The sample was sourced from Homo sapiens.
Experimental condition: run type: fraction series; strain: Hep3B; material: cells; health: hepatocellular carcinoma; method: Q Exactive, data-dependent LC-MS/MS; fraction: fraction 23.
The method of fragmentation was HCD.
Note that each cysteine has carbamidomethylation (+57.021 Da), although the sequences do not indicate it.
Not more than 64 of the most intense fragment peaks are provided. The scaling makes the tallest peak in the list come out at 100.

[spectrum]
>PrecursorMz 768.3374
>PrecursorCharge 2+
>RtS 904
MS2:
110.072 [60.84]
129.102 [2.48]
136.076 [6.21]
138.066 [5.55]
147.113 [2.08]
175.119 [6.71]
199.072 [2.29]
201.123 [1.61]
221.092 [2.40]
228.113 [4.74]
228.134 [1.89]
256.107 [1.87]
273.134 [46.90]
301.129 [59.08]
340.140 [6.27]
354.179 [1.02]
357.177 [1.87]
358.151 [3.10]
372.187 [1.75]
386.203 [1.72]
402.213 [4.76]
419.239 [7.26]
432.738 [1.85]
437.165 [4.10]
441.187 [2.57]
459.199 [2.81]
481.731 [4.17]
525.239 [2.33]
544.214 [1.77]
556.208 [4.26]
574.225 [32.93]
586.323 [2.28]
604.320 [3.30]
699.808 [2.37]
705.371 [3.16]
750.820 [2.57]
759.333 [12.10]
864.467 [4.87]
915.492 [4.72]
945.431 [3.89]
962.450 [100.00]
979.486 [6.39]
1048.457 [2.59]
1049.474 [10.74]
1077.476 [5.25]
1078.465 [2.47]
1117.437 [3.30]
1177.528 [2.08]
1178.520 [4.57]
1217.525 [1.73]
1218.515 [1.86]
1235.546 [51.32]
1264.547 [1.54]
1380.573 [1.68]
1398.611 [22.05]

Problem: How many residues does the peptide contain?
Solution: Number of residues: 13.

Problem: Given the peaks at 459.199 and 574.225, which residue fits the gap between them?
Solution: The interval measures 115.026 and matches aspartate (D), residue mass 115.027.

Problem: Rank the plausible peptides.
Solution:
  HYGTDPCTGQPFR - near certain, 99%

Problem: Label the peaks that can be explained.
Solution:
110.072,H immonium
136.076,Y immonium
175.119,y1+
221.092,internal YG
273.134,a2+
301.129,b2+
340.140,b3-H2O+
358.151,b3+
402.213,y3-NH3+
419.239,y3+
437.165,internal YGTD
441.187,b4-H2O+
459.199,b4+
481.731,y8++
544.214,internal PCTGQ
574.225,b5+
604.320,y5+
699.808,y12++
705.371,y6+
759.333,parent-H2O++
945.431,y8-NH3+
962.450,y8+
1077.476,y9+
1117.437,b10+
1178.520,y10+
1217.525,y11-H2O+
1218.515,y11-NH3+
1235.546,y11+
1398.611,y12+